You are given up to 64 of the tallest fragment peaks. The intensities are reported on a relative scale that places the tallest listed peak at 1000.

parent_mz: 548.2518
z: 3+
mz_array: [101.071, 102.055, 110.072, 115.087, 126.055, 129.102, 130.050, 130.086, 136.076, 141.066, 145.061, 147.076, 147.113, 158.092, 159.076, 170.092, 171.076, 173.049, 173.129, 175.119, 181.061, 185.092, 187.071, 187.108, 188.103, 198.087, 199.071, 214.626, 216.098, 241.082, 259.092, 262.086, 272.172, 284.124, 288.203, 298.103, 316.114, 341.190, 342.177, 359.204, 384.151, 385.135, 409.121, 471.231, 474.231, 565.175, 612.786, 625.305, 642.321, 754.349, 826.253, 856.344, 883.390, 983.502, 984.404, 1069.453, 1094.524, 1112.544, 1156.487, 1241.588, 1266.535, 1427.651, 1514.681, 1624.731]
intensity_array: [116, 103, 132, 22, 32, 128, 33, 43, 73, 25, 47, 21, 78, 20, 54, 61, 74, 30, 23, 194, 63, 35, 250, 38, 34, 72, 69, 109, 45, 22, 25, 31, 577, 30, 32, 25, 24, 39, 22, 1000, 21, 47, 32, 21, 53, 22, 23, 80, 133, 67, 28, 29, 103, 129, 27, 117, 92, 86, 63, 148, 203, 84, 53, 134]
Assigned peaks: y1 at 175.119, y3 at 359.204, y4 at 474.231, y6 at 642.321, y9 at 983.502, y10 at 1112.544, y11 at 1241.588, y13 at 1427.651, y14 at 1514.681, b2 at 216.098, y1-NH3 at 158.092, y3-H2O at 341.190, y3-NH3 at 342.177, y10-H2O at 1094.524, y11-NH3 2+ at 612.786, b2-H2O at 198.087, b2-NH3 at 199.071, b4-H2O at 384.151, b4-NH3 at 385.135, b8-NH3 at 856.344, b9-NH3 at 984.404, b12-H2O at 1266.535, a1 at 101.071, a2 at 188.103, internal SG at 145.061, internal GE-CO at 159.076, internal PS at 185.092, internal GE at 187.071, internal EE-H2O at 241.082, internal EE at 259.092, internal PAD at 284.124, internal GEE-H2O at 298.103, internal GEE at 316.114, internal EGRQ at 471.231, imm E at 102.055
Top candidate: QSGEEEGRQPADPSR (very high, 99%)
PTMs: none; Calculated monoisotopic mass: 1641.7343 Da; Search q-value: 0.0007; Precursor neutral mass: 1641.734 Da

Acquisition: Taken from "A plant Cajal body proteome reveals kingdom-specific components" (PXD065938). This one is from Nicotiana benthamiana. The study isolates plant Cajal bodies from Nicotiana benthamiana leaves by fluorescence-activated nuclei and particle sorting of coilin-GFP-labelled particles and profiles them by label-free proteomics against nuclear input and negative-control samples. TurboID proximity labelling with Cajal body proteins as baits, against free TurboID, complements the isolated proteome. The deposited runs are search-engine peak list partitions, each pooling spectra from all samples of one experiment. Recorded for this sample: material: leaf; extract: streptavidin-enriched biotinylated proteins; treatment: biotin labelling; method: Q Exactive HF, top7; pooled peak list. The digestion used trypsin. Where isotope peaks gave a fragment's charge, it was converted to its singly charged m/z.